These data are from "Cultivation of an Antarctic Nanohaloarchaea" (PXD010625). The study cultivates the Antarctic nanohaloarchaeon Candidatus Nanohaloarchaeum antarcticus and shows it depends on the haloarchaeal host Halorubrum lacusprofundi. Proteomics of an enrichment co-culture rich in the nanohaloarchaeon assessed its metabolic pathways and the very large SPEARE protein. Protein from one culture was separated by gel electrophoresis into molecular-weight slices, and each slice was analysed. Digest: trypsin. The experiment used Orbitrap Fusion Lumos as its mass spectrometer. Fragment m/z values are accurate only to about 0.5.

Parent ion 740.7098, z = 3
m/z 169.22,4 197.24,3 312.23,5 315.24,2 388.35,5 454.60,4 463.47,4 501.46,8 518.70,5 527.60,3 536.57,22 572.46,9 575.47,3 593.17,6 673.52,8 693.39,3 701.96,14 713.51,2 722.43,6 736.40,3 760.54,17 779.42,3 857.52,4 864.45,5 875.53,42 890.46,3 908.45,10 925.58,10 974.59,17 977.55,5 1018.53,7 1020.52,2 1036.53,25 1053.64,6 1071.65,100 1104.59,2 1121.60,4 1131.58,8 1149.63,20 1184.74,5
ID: ATKEYEGEQLPVDSTALAAAR (prob. 0.99)
Modified residues: none; Calculated mass: 2219.1070 Da; Precursor error: +0.3 ppm; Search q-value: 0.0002; Precursor neutral mass: 2219.108 Da; Residues whose order the peaks leave open: A1-E6, S14-T15, A18-R21
Fragment assignments: {"y4": 388.35, "y5 +L": 501.46, "y6 +A": 572.46, "y8 +ST": 760.54, "y9 +D": 875.53, "y10 +V": 974.59, "y11 +P": 1071.65, "y11^2": 536.57, "y12 +L": 1184.74, "b6": 722.43, "b7 +G": 779.42, "b8 +E": 908.45, "b9 +Q": 1036.53, "b10 +L": 1149.63, "y9-H2O": 857.52, "y11-H2O": 1053.64, "b8-H2O": 890.46, "b9-H2O": 1018.53, "b10-H2O": 1131.58}